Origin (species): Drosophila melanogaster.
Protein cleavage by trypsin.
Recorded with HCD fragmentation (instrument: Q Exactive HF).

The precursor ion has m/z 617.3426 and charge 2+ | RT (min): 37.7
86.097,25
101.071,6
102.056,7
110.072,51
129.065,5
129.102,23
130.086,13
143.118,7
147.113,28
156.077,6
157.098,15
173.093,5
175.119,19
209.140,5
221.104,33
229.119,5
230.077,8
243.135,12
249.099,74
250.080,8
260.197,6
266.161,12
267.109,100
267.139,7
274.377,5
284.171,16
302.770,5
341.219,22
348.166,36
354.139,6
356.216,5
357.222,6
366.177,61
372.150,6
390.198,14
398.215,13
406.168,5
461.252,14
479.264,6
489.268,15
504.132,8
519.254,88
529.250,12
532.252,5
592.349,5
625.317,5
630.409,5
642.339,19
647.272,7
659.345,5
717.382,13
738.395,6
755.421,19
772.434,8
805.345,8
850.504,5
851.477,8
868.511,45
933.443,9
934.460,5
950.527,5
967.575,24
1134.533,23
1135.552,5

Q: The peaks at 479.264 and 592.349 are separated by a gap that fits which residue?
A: The residue mass of leucine or isoleucine (L/I) is 113.084, which matches the gap of 113.085.

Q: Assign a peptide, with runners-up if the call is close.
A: EHVLLIMNHK [0.99]

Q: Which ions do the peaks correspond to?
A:
m/z 147.113: y1
m/z 284.171: y2
m/z 398.215: y3
m/z 529.250: y4
m/z 642.339: y5
m/z 755.421: y6
m/z 868.511: y7
m/z 967.575: y8
m/z 267.109: b2
m/z 366.177: b3
m/z 479.264: b4
m/z 592.349: b5
m/z 129.102: y1-H2O
m/z 130.086: y1-NH3
m/z 266.161: y2-H2O
m/z 625.317: y5-NH3
m/z 738.395: y6-NH3
m/z 851.477: y7-NH3
m/z 249.099: b2-H2O
m/z 348.166: b3-H2O
m/z 461.252: b4-H2O
m/z 102.056: a1
m/z 86.097: immonium L/I
m/z 110.072: immonium H

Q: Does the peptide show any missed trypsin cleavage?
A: No.